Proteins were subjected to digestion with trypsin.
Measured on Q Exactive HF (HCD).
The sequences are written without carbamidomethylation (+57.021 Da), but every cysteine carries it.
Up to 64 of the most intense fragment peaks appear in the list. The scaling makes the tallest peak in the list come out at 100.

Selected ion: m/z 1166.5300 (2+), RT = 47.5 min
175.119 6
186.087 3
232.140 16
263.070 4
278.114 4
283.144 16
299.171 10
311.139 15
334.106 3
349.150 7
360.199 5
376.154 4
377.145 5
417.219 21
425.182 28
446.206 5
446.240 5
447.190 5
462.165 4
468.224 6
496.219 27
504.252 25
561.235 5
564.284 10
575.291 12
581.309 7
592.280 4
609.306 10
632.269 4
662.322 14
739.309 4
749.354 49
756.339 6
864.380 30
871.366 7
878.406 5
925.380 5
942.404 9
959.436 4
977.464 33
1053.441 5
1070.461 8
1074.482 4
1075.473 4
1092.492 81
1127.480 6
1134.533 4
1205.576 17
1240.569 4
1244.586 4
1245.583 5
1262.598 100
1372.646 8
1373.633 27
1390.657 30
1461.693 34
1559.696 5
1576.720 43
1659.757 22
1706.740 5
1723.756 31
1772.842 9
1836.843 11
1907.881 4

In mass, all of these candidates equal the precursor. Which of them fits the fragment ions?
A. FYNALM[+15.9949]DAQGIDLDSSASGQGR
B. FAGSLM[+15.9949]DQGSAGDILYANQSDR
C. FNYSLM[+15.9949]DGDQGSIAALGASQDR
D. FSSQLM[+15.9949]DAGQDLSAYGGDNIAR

FYNALM[+15.9949]DAQGIDLDSSASGQGR, listed as A.

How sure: firm, 99%
Explained peaks: y1 +R 175.119, y2 +G 232.140, y3 +Q 360.199, y4 +G 417.219, y5 +S 504.252, y6 +A 575.291, y7 +S 662.322, y8 +S 749.354, y9 +D 864.380, y10 +L 977.464, y11 +D 1092.492, y12 +I 1205.576, y13 +G 1262.598, y14 +Q 1390.657, y15 +A 1461.693, y16 +D 1576.720, y17 +M[+15.9949] 1723.756, y18 +L 1836.843, y19 +A 1907.881, b2 +FY 311.139, b3 +N 425.182, b4 +A 496.219, b5 +L 609.306, b6 +M[+15.9949] 756.339, b7 +D 871.366, b8 +A 942.404, b9 +Q 1070.461, b10 +G 1127.480, b11 +I 1240.569, y11-H2O 1074.482, y11-NH3 1075.473, y13-H2O 1244.586, y14-H2O 1372.646, y14-NH3 1373.633, y16-NH3 1559.696, y17-CH4SO 1659.757, y17-NH3 1706.740, y18-CH4SO 1772.842, b5-NH3 592.280, b6-NH3 739.309, b8-CH4SO 878.406, b8-NH3 925.380, b9-NH3 1053.441, a2 283.144, a4 468.224, a5 581.309, prec-CH4SO 2+ 1134.533, internal NA 186.087, internal M[+15.9949]D 263.070, internal YN 278.114, internal NAL 299.171, internal M[+15.9949]DA 334.106, internal YNA 349.150, internal LM[+15.9949]D 376.154, internal NALM[+15.9949] 446.206, internal ALM[+15.9949]D 447.190, internal M[+15.9949]DAQ 462.165, y13-H2O M+1 1245.583